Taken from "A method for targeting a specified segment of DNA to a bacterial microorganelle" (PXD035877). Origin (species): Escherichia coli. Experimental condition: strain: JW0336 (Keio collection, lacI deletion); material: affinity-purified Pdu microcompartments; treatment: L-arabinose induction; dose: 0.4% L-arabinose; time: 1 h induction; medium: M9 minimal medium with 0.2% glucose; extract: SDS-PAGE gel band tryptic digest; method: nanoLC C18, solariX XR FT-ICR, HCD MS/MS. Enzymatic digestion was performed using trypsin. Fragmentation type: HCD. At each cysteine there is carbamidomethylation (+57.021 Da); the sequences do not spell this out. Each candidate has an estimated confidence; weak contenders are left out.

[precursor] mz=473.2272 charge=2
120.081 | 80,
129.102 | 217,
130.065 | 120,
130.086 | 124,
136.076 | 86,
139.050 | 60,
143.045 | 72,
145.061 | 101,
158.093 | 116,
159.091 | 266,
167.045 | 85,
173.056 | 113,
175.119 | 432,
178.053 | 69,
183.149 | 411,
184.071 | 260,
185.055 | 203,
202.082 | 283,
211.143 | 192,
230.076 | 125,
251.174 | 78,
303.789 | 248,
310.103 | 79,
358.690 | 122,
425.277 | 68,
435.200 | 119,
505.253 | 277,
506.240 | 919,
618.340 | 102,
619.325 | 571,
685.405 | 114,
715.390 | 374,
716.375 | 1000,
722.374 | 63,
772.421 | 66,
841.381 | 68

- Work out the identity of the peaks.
  716.375 -> y(6); 506.240 -> y(4); 619.325 -> y(5); 175.119 -> y(1); 183.149 -> int. PL-CO; 202.082 -> a(2); 211.143 -> int. PL; 230.076 -> b(2); 358.690 -> y(6)++; 435.200 -> y(3); 158.093 -> y(1)-NH3; 310.103 -> b(3)-NH3

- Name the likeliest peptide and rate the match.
  NDPLAMQ[Deamidated]R
Probability correct: 98%

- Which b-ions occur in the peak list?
  b2.